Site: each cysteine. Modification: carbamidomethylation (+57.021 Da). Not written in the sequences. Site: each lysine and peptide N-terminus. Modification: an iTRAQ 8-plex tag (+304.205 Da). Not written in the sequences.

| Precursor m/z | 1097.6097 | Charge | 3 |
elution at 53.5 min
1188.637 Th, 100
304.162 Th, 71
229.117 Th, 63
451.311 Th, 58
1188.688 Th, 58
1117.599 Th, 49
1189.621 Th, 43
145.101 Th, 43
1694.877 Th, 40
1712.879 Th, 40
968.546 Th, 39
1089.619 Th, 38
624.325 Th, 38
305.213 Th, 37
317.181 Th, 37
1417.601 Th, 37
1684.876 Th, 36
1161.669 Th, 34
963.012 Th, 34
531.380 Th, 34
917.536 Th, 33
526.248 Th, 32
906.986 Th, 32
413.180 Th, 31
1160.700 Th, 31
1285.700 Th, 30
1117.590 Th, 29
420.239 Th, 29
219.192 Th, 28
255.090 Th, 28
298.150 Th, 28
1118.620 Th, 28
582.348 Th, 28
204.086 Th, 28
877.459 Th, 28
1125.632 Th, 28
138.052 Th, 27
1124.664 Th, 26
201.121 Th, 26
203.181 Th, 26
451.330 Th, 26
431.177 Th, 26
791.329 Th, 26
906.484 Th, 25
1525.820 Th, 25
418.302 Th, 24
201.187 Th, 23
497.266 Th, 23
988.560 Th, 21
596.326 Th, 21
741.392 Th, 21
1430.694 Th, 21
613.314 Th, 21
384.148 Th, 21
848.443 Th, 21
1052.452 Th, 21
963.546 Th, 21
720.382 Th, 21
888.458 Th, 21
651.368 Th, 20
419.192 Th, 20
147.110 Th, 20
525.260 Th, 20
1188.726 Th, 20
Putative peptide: DRMPIAEAPPGSWVLIEGVDASIMK (confidence 0.99)
Modified residues: only the fixed ones
Molecular formula: C133[13C]14H240N36[15N]2O42S2
Precursor error: +12.4 ppm
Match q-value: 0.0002
Residues whose order the peaks leave open: R2-I5, P10-G11, S12-W13, I16-V19, D20-I23
Peak identities:
m/z 305.213: cleaved tag
m/z 420.239: b1
m/z 451.311: y1
m/z 582.348: y2
m/z 720.382: b11(2+)
m/z 848.443: b13-NH3(2+)
m/z 906.484: b14(2+)
m/z 906.986: b14(2+) isotope
m/z 917.536: b5
m/z 963.012: b15(2+)
m/z 968.546: y6
m/z 988.560: b6
m/z 1117.599: b7
m/z 1188.637: b8
m/z 1285.700: b9
m/z 1684.876: a13
m/z 1694.877: b13-H2O
m/z 1712.879: b13

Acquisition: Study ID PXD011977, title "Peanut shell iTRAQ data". The sample was sourced from Arachis hypogaea. Sample details: run type: fraction series; material: shell; extract: high-pH reversed-phase peptide fraction; itraq channels: mixed treatment conditions. For digestion, trypsin was used. The data come from TripleTOF 5600.